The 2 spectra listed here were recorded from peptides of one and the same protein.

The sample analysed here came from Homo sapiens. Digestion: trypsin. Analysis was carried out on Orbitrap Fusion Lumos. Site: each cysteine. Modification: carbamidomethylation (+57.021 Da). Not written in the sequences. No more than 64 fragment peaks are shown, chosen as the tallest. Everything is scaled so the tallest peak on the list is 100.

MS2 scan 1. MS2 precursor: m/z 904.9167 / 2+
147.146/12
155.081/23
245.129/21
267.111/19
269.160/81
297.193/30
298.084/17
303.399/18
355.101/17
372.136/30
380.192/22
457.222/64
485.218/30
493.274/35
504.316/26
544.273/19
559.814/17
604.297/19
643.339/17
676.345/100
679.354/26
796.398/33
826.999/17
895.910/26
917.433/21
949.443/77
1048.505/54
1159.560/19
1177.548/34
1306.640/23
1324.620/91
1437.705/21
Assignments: 155.081 [int. GP] | 245.129 [int. PF] | 269.160 [y2] | 372.136 [b4] | 457.222 [a5] | 485.218 [b5] | 544.273 [int. PGLFE] | 676.345 [y5] | 796.398 [y14++] | 895.910 [precursor-H2O++] | 949.443 [y8] | 1048.505 [y9] | 1177.548 [y10] | 1324.620 [y11] | 1437.705 [y12]
Interpretation: CGPGLFEVGSEPFYHL
Probability correct: 0.99

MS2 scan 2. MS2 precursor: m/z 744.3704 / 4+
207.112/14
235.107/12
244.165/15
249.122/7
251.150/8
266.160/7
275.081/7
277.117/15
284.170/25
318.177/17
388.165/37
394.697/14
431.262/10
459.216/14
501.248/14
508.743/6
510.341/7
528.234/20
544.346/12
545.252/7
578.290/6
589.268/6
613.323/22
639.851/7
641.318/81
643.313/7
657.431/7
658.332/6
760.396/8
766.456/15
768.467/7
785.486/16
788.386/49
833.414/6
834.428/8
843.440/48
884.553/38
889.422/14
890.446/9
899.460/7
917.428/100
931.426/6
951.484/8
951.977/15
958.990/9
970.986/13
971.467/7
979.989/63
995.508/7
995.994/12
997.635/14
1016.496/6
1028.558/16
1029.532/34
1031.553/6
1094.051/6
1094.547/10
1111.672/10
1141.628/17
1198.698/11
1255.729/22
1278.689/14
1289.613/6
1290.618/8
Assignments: 249.122 [int. FE-CO] | 251.150 [int. HL] | 266.160 [y2-H2O] | 277.117 [int. FE] | 284.170 [y2] | 394.697 [b7++] | 459.216 [b8++] | 508.743 [b9++] | 510.341 [y4] | 528.234 [b5] | 545.252 [int. PFYH] | 613.323 [a6] | 639.851 [y11++] | 641.318 [b6] | 658.332 [int. PFYHL] | 760.396 [a7] | 766.456 [y7] | 788.386 [b7] | 834.428 [y14-H2O++] | 843.440 [y14++] | 899.460 [y15-NH3++] | 917.428 [b8] | 951.484 [y16++] | 970.986 [y17-H2O++] | 971.467 [y17-NH3++] | 979.989 [y17++] | 1016.496 [b9] | 1028.558 [y9] | 1029.532 [y18++] | 1094.051 [y19++] | 1094.547 [y19++ isotope] | 1141.628 [y10] | 1278.689 [y11] | 1289.613 [b12] | 1290.618 [b12 isotope]
Interpretation: RCGPGLFEVGSEPFYHLFDGQALLHK
Probability correct: 0.99

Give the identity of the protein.
Retinoid isomerohydrolase (RPE65, Q16518).

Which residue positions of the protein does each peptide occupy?
RCGPGLFEVGSEPFYHLFDGQALLHK (44-69), CGPGLFEVGSEPFYHL (45-60).

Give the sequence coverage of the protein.
Covered residues: 26/533 (5%).